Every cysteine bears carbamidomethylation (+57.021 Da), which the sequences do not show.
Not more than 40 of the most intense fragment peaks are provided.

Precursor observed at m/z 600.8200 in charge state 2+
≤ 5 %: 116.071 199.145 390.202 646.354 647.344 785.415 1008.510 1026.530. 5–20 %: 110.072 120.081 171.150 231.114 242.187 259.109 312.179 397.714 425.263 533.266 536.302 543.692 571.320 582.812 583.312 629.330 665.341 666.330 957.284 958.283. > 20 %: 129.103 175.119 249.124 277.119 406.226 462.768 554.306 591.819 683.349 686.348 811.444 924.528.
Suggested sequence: EFLKEELHR
Estimated confidence: very strong, 99%
Modified residues: none
Error: -3.7 ppm
Explained intensity: 77%
Bond coverage: 8 of 8
From protein: Guanine nucleotide exchange factor for Rab-3A (RAB3IL1, Q8TBN0)
Protein positions: 77-85
Neutral mass: 1199.625 Da
Labelled peaks: 110.072 is imm H | 120.081 is imm F | 175.119 is y1 | 242.187 is int LK | 249.124 is a2 | 259.109 is b2-H2O | 277.119 is b2 | 312.179 is y2 | 390.202 is b3 | 397.714 is y6-NH3 2+ | 406.226 is y6 2+ | 425.263 is y3 | 462.768 is y7 2+ | 536.302 is y8 2+ | 554.306 is y4 | 591.819 is parent-H2O 2+ | 629.330 is b5-H2O | 647.344 is b5 | 665.341 is y5-H2O | 683.349 is y5 | 811.444 is y6 | 924.528 is y7 | 1008.510 is b8-H2O | 1026.530 is b8

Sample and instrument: Taxonomy: Homo sapiens. Note that fragmentation was by HCD.